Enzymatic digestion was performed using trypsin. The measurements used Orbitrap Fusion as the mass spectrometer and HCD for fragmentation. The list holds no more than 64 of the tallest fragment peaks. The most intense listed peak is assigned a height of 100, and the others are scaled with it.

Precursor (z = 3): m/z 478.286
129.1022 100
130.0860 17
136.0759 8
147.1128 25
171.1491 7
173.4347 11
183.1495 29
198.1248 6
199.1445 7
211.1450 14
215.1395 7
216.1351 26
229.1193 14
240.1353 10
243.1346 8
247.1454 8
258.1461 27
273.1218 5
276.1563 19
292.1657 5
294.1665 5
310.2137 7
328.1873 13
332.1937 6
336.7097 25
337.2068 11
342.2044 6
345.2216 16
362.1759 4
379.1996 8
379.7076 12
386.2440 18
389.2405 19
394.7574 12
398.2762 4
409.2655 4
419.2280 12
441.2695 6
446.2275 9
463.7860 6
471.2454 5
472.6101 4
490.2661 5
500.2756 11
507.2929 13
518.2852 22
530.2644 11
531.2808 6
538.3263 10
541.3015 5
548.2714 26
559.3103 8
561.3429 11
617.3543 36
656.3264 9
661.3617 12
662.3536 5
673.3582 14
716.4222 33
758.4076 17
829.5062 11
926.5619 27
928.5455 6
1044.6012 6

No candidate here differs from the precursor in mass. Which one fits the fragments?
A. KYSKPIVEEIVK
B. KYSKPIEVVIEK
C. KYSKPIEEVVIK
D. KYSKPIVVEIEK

Result: D, KYSKPIVVEIEK.

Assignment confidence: 0.99
Peak labels: 147.1128 is y1, 276.1563 is y2, 389.2405 is y3, 518.2852 is y4, 617.3543 is y5, 716.4222 is y6, 829.5062 is y7, 926.5619 is y8, 463.7860 is y8++, 292.1657 is b2, 379.1996 is b3, 507.2929 is b4, 1044.6012 is b9, 129.1022 is y1-H2O, 130.0860 is y1-NH3, 258.1461 is y2-H2O, 500.2756 is y4-H2O, 362.1759 is b3-NH3, 490.2661 is b4-NH3, 294.1665 is b5-NH3++, 472.6101 is p-NH3+++, 310.2137 is int(PIV), 328.1873 is int(VVE), 342.2044 is int(VEI), 441.2695 is int(IVVE), 471.2454 is int(VEIE), 538.3263 is int(PIVVE), 136.0759 is immonium Y